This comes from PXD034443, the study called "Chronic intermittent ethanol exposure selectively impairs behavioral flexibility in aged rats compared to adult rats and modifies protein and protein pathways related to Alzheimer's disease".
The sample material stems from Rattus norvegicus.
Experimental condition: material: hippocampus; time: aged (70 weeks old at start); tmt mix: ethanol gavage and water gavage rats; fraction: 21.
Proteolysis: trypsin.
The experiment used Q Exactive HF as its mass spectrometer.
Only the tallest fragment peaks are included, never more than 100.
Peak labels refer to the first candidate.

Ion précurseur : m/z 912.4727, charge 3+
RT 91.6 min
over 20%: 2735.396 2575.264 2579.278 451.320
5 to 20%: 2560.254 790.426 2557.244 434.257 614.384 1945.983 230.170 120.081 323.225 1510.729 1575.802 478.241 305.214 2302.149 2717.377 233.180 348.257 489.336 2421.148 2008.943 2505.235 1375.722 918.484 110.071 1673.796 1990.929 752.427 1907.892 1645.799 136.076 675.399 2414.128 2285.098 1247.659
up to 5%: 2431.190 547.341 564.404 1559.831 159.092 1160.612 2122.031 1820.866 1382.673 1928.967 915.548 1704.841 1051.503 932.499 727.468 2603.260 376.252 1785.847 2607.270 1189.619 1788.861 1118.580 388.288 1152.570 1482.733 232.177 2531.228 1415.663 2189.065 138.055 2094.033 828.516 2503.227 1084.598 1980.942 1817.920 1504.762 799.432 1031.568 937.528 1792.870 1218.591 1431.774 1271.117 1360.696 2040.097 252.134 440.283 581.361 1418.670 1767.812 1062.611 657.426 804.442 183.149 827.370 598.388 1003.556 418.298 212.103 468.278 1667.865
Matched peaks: 451.320 y1 +K(tmtpro), 614.384 y2 +Y, 727.468 y3 +L, 828.516 y4 +T, 915.548 y5 +S, 1062.611 y6 +F, 1504.762 y9 +E(na)QY, 1575.802 y10 +A, 1704.841 y11 +E, 1817.920 y12 +L, 1945.983 y13 +Q, 2189.065 y15 +QD, 2302.149 y16 +L, 434.257 b1 +(tmtpro)-E, 547.341 b2 +L, 675.399 b3 +Q, 790.426 b4 +D, 918.484 b5 +Q, 1031.568 b6 +L, 1160.612 b7 +E, 1382.673 b9 +AE(na), 1510.729 b10 +Q, 1673.796 b11 +Y, 1820.866 b12 +F, 1907.892 b13 +S, 2008.943 b14 +T, 2122.031 b15 +L, 2285.098 b16 +Y, 1928.967 y13-NH3, 1990.929 b14-H2O, 1482.733 a10, 1645.799 a11, 1792.870 a12, 1980.942 a14, 2094.033 a15, 2735.396 p, 120.081 imm(F), 136.076 imm(Y), 305.214 tag ion
Proposed sequence: (tmtpro)-ELQDQLEAEQYFSTLYK(tmtpro) with a sodium ion in place of a proton (+21.982 Da); the site is not settled - 90%
Neutral mass: 2734.396 Da